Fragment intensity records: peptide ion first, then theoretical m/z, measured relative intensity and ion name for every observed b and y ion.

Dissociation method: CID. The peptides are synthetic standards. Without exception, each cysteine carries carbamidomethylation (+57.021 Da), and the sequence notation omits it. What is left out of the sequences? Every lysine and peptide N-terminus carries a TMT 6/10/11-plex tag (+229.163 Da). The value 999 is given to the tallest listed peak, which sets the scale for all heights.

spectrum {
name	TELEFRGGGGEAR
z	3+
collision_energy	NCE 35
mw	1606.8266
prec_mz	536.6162
#Ion m/z, height, label
175.119, 20, y1
246.156, 250, y2
432.220, 10, y4
453.731, 450, y9 2+
460.260, 60, b2
489.242, 20, y5
503.282, 60, b6 2+
546.263, 10, y6
573.345, 40, b3
574.794, 60, y11 2+
603.284, 90, y7
617.325, 60, b10 2+
639.315, 10, y12 2+
681.846, 999, b11 2+
702.387, 320, b4
717.365, 90, b12 2+
849.456, 10, b5
}

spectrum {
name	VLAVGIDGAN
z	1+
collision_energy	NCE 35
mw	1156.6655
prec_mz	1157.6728
#Ion m/z, height, label
329.239, 20, b1
442.323, 120, b2
513.360, 270, b3
546.252, 10, y6
612.428, 350, b4
645.320, 20, y7
669.450, 340, b5
716.357, 10, y8
782.534, 480, b6
829.441, 20, y9
897.561, 999, b7
954.582, 110, b8
1025.619, 310, b9
}

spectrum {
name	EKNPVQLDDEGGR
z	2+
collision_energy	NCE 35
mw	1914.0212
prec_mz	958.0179
#Ion m/z, height, label
289.162, 90, y3
359.213, 40, b1
418.204, 659, y4
533.231, 699, y5
577.850, 60, b6 2+
634.392, 30, b7 2+
648.258, 90, y6
691.906, 130, b8 2+
716.471, 160, b2
749.419, 190, b9 2+
761.342, 130, y7
778.915, 529, y12 2+
813.941, 70, b10 2+
830.514, 480, b3
842.451, 50, b11 2+
870.962, 130, b12 2+
889.401, 110, y8
927.566, 300, b4
988.469, 20, y9
1026.635, 200, b5
1085.522, 440, y10
1154.693, 190, b6
1199.565, 200, y11
1267.777, 110, b7
1382.804, 999, b8
1497.831, 889, b9
1556.823, 80, y12
1626.874, 160, b10
1683.895, 20, b11
1740.917, 80, b12
}

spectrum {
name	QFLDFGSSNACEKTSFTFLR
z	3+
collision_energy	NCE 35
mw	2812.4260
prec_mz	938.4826
#Ion m/z, height, label
358.229, 110, b1
505.297, 100, b2
536.319, 30, y4
614.866, 140, y8 2+
618.381, 100, b3
679.388, 40, y9 2+
683.388, 50, y5
733.408, 529, b4
759.403, 70, y10 2+
770.420, 50, y6
794.921, 70, y11 2+
851.943, 30, y12 2+
871.467, 90, y7
880.477, 80, b5
895.459, 100, y13 2+
967.486, 120, y15 2+
971.990, 80, b13 2+
1022.514, 50, b14 2+
1024.530, 50, b7
1041.020, 999, y16 2+
1066.030, 60, b15 2+
1098.533, 160, y17 2+
1111.562, 20, b8
1139.564, 40, b16 2+
1155.075, 130, y18 2+
1190.088, 20, b17 2+
1225.605, 30, b9
1228.725, 320, y8
1263.622, 100, b18 2+
1296.642, 50, b10
1320.164, 140, b19 2+
1357.768, 20, y9
1517.798, 30, y10
1585.715, 20, b12
}

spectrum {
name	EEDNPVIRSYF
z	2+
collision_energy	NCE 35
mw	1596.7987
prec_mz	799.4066
#Ion m/z, height, label
329.150, 10, y2
359.213, 70, b1
488.255, 100, b2
555.783, 40, y9 2+
572.283, 60, y4
591.819, 170, b8 2+
603.282, 999, b3
620.304, 20, y10 2+
635.335, 90, b9 2+
685.367, 50, y5
716.867, 180, b10 2+
717.325, 370, b4
784.435, 30, y6
814.378, 30, b5
881.488, 180, y7
913.446, 180, b6
995.531, 989, y8
1026.531, 100, b7
1110.558, 90, y9
1239.600, 70, y10
}

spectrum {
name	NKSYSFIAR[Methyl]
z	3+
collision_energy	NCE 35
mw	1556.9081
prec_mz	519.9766
#Ion m/z, height, label
189.135, 60, y1
344.213, 30, b1
351.239, 40, b2 2+
373.256, 10, y3
394.755, 60, b3 2+
429.229, 20, y7 2+
476.287, 90, b4 2+
593.337, 260, b6 2+
607.356, 80, y5
649.879, 270, b7 2+
685.398, 270, b8 2+
701.471, 999, b2
770.420, 20, y6
857.452, 30, y7
}

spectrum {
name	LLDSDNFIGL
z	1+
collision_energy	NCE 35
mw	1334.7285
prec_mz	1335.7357
#Ion m/z, height, label
456.338, 30, b2
571.365, 220, b3
658.397, 130, b4
773.424, 480, b5
887.467, 250, b6
1034.536, 789, b7
1147.620, 999, b8
1204.641, 320, b9
}

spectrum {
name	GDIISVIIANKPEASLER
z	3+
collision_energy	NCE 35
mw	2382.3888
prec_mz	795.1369
#Ion m/z, height, label
287.192, 48, b1
288.161, 16, y5 2+
304.162, 16, y2
401.209, 64, y7 2+
402.219, 758, b2
417.246, 32, y3
504.278, 97, y4
515.303, 419, b3
575.315, 709, y5
579.838, 258, y8 2+
628.387, 516, b4
636.859, 370, y9 2+
672.378, 644, y10 2+
704.357, 81, y6
715.419, 451, b5
728.920, 467, y11 2+
785.462, 177, y12 2+
801.410, 741, y7
814.487, 644, b6
834.996, 113, y13 2+
840.527, 81, b12 2+
878.512, 483, y14 2+
905.048, 870, b13 2+
927.571, 902, b7
935.054, 370, y15 2+
940.567, 226, b14 2+
984.083, 193, b15 2+
991.596, 999, y16 2+
1040.655, 660, b8
1049.109, 97, y17 2+
1105.146, 886, b17 2+
1111.692, 226, b9
1158.668, 129, y8
1225.735, 161, b10
1272.711, 322, y9
1343.748, 387, y10
1456.832, 193, y11
1569.916, 81, y12
1582.993, 32, b11
1756.017, 16, y14
1809.089, 16, b13
}

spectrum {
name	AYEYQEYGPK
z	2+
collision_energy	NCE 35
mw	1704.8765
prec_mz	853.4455
#Ion m/z, height, label
301.207, 200, b1
376.276, 789, y1
464.271, 180, b2
473.328, 619, y2
475.761, 60, y6 2+
530.350, 480, y3
593.313, 719, b3
693.413, 959, y4
703.346, 90, y9 2+
756.377, 330, b4
822.456, 999, y5
884.435, 380, b5
950.514, 260, y6
1013.478, 979, b6
1113.578, 689, y7
1176.541, 539, b7
1233.562, 679, b8
1242.620, 320, y8
1330.615, 190, b9
1405.684, 490, y9
}

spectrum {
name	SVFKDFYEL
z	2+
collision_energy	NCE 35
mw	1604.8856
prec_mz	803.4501
#Ion m/z, height, label
317.202, 30, b1
416.271, 40, b2
460.802, 60, b4 2+
518.316, 999, b5 2+
563.339, 30, b3
591.850, 150, b6 2+
673.381, 390, b7 2+
737.903, 849, b8 2+
920.597, 10, b4
1035.624, 30, b5
1043.561, 40, y6
1182.692, 10, b6
1190.630, 70, y7
1289.698, 30, y8
}

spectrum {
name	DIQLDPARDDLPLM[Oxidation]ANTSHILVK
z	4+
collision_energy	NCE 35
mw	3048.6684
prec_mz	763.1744
#Ion m/z, height, label
345.197, 22, b1
376.276, 143, y1
419.789, 55, y5 2+
458.281, 22, b2
463.305, 22, y6 2+
475.344, 187, y2
569.825, 22, b8 2+
570.851, 11, y8 2+
586.340, 33, b3
588.428, 516, y3
606.369, 11, y9 2+
627.338, 33, b9 2+
679.887, 11, y10 2+
684.852, 88, b10 2+
699.424, 33, b4
701.512, 230, y4
713.731, 22, y17 3+
736.429, 33, y11 2+
741.393, 77, b11 2+
746.082, 483, y18 3+
784.425, 395, y19 3+
789.920, 11, b12 2+
814.451, 999, b5
821.423, 99, b20 3+
822.119, 296, y20 3+
838.571, 121, y5
841.497, 132, y13 2+
846.462, 99, b13 2+
859.118, 143, b21 3+
892.141, 110, b22 3+
899.011, 33, y14 2+
902.500, 33, y22 3+
911.504, 11, b6
919.980, 77, b14 2+
925.603, 44, y6
955.498, 44, b15 2+
956.524, 33, y15 2+
982.541, 11, b7
1012.520, 44, b16 2+
1026.651, 22, y7
1063.043, 22, b17 2+
1106.559, 88, b18 2+
1176.133, 11, y19 2+
1211.731, 11, y9
1368.696, 11, b10
}

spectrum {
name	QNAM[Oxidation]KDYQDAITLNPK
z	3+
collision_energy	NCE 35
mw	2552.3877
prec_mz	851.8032
#Ion m/z, height, label
376.276, 235, y1
472.272, 118, b2
473.328, 588, y2
581.818, 470, b6 2+
587.371, 235, y3
663.350, 59, b7 2+
700.456, 235, y4
727.379, 118, b8 2+
753.904, 59, y11 2+
784.893, 881, b9 2+
801.503, 411, y5
820.411, 999, b10 2+
876.953, 470, b11 2+
914.587, 59, y6
927.477, 235, b12 2+
984.019, 235, b13 2+
985.624, 470, y7
1041.569, 529, y14 2+
1100.651, 59, y8
1391.773, 176, y10
}

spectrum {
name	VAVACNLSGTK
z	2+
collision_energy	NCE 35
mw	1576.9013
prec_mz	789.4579
#Ion m/z, height, label
329.239, 470, b1
376.276, 290, y1
400.276, 729, b2
477.323, 100, y2
499.344, 799, b3
534.345, 400, y3
570.381, 460, b4
621.377, 659, y4
730.412, 210, b5
734.461, 330, y5
844.455, 260, b6
848.504, 280, y6
957.539, 360, b7
1008.535, 519, y7
1044.571, 280, b8
1079.572, 999, y8
1101.592, 80, b9
1178.640, 380, y9
1202.640, 200, b10
1249.677, 859, y10
}